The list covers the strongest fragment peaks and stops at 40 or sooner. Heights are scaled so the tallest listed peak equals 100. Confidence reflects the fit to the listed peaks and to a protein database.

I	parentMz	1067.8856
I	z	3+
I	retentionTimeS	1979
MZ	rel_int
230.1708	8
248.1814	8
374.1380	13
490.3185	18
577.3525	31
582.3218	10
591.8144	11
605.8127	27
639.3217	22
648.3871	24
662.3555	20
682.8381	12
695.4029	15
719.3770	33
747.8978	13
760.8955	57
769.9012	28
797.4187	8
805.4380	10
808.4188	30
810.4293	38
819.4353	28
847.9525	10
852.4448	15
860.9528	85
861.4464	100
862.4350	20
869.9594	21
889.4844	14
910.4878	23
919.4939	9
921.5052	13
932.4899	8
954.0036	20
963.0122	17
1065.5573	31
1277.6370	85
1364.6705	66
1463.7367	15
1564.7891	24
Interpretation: [+229.1629]-TNHIGHTGYLNTVTVSPDGSLC[+57.0215]ASGGK[+229.1629]
Conf.: 99%
Modifications: a TMT 6/10/11-plex tag on the N-terminus, carbamidomethylation on C22 and a TMT 6/10/11-plex tag on K27
Molecular formula: C131[13C]8H223N37[15N]2O45S
Calculated monoisotopic mass: 3200.6290 Da
Explained intensity: 89%
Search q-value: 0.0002
Order not fixed by the main ion series: T1-H3, G5-H6, T7-Y9, P17-D18, G19-S20, G25-K27
Identified fragments:
whole tag 230.17
y3 490.32
y4 577.35
b3 582.32
b9²⁺ 605.81
y11²⁺ 639.32
y5 648.39
b10²⁺ 662.36
y12²⁺ 682.84
b4 695.40
b11²⁺ 719.38
b12-H2O²⁺ 760.90
b12²⁺ 769.90
y6 808.42
b13-H2O²⁺ 810.43
b13²⁺ 819.44
b14-H2O²⁺ 860.95
b14-NH3²⁺ 861.45
b14²⁺ 869.96
b6 889.48
b15-H2O²⁺ 910.49
b15²⁺ 919.49
y7 921.51
b16-H2O²⁺ 954.00
b16²⁺ 963.01
y9 1065.56
y11 1277.64
y12 1364.67
y13 1463.74
y14 1564.79

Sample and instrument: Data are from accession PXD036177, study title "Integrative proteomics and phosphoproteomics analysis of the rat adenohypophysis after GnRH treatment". Material from Rattus norvegicus was analysed. Peptides were produced with trypsin as the protease. Recorded with HCD fragmentation (instrument: Q Exactive HF).